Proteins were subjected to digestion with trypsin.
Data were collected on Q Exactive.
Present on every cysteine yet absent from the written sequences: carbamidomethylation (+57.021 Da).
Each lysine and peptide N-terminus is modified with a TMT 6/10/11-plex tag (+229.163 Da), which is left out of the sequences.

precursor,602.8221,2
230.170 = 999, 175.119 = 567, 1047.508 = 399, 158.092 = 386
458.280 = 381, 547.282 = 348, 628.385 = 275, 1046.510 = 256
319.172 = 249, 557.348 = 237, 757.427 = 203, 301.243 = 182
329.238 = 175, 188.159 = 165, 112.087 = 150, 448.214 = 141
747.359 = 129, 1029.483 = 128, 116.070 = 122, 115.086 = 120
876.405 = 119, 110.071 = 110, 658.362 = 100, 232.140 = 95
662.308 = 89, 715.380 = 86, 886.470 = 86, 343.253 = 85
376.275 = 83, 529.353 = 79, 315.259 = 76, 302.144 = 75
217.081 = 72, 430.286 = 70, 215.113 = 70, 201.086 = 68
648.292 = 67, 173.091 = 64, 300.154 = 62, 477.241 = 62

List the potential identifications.
- VEVAEESGR: 0.99

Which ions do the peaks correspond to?
112.087 [immonium R-NH3], 158.092 [y1-NH3], 173.091 [int. AE-CO], 175.119 [y1], 201.086 [int. AE], 215.113 [y2-NH3], 217.081 [int. ES], 230.170 [cleaved tag], 232.140 [y2], 300.154 [int. EVA], 301.243 [a1], 302.144 [y3-NH3], 319.172 [y3], 329.238 [b1], 430.286 [a2], 448.214 [y4], 458.280 [b2], 529.353 [a3], 557.348 [b3], 628.385 [b4], 648.292 [y6], 747.359 [y7], 757.427 [b5], 876.405 [y8], 886.470 [b6]

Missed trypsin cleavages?
No missed cleavages.

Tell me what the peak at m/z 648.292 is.
The identity of the m/z 648.292 peak is y6: the last 6 residues (AEESGR), charge 1+.

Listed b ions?
b1, b2, b3, b4, b5 and b6.